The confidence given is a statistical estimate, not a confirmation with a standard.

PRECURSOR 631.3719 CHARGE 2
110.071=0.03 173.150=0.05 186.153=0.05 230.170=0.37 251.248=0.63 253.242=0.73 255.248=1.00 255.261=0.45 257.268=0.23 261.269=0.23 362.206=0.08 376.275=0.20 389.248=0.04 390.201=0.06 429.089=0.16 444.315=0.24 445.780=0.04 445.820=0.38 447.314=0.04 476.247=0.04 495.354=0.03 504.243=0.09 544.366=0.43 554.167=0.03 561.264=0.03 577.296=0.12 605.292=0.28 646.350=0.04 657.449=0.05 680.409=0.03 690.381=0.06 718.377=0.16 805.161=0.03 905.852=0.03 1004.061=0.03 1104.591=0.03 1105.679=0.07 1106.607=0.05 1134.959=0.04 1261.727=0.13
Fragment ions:
| m/z | ion |
|---|---|
| 376.275 | y1 +K[+229.1629] |
| 447.314 | y2 +A |
| 544.366 | y3 +P |
| 657.449 | y4 +L |
| 390.201 | b1 +[+229.1629]-C[+57.0215] |
| 504.243 | b2 +N |
| 605.292 | b3 +T |
| 718.377 | b4 +L |
| 362.206 | a1 |
| 476.247 | a2 |
| 577.296 | a3 |
| 690.381 | a4 |
| 1261.727 | precursor |
| 230.170 | intact tag |
Rank 1: [+229.1629]-C[+57.0215]NTLPAK[+229.1629]
Estimated confidence: confident
Could also be: none found
Modified residues: a TMT 6/10/11-plex tag on the N-terminus, carbamidomethylation on C1 and a TMT 6/10/11-plex tag on K7
Formula: C49[13C]8H98N12[15N]2O15S
Share of listed intensity explained: 31%
Cleavages seen: 6 of 6
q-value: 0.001
Observed mass: 1260.729 Da

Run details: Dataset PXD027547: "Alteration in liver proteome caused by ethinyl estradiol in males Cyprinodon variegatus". Sample species: Cyprinodon variegatus. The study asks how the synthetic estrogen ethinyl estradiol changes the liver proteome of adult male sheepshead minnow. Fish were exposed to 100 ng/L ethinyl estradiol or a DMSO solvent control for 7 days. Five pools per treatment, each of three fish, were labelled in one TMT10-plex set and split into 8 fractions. The proteins were cleaved with trypsin. Acquisition instrument: LTQ Orbitrap Elite.